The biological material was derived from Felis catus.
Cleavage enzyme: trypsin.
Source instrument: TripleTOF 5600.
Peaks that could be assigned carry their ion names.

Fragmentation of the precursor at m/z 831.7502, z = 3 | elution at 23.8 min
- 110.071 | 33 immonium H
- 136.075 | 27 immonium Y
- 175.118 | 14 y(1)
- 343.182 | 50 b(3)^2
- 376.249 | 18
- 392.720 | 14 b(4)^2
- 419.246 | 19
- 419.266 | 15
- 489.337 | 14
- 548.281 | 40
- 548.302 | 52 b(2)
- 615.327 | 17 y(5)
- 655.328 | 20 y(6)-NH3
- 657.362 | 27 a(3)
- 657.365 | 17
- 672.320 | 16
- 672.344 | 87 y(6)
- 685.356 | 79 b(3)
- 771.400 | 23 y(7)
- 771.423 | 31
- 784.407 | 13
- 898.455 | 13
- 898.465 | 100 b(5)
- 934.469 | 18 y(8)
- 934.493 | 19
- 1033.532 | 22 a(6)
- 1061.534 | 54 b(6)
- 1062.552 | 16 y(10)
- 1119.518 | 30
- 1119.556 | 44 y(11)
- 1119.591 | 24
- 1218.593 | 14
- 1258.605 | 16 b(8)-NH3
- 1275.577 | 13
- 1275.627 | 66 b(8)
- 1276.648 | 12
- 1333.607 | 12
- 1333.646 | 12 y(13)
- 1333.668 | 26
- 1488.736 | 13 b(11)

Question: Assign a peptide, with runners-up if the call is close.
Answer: (+304.21)-NEHVNYVDVGGAYVGPTQNR, confident

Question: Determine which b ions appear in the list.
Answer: b2, b3, b4, b5, b6, b8 and b11.

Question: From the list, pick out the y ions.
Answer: y1, y5, y6, y7, y8, y10, y11 and y13.

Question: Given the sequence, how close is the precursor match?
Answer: The error is -2.5 ppm, given a calculated m/z of 831.7523.

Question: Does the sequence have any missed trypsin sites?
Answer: Missed cleavages: none.